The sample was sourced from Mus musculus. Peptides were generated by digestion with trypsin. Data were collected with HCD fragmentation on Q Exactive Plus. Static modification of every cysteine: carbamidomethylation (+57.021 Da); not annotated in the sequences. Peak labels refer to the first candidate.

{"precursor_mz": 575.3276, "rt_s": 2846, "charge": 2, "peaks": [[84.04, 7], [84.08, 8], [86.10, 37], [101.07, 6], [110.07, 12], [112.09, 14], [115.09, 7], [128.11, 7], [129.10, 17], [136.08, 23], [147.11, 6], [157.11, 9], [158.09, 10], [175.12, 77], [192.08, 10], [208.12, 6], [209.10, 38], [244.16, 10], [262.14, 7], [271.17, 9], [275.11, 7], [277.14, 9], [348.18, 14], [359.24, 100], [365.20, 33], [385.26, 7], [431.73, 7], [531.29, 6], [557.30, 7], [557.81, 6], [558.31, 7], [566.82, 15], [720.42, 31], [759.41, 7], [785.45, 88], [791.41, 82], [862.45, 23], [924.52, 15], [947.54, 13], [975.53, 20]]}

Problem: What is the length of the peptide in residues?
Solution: A total of 10 residues.

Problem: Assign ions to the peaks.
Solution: y1 +R 175.12, y3 +AL 359.24, y7 785.45, b2 +AH 209.10, b3 +R 365.20, b7 791.41, b8 +A 862.45, b8++ 431.73, b9 +L 975.53, y1-H2O 157.11, y1-NH3 158.09, y2-NH3 271.17, y8-NH3 924.52, y9-NH3++ 531.29, b3-NH3 348.18, a9 947.54, prec-NH3++ 566.82, Imm-L/I 86.10, Imm-H 110.07, Imm-R-NH3 112.09

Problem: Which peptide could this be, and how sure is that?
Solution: {"AHRPTLDALR": "almost certain"}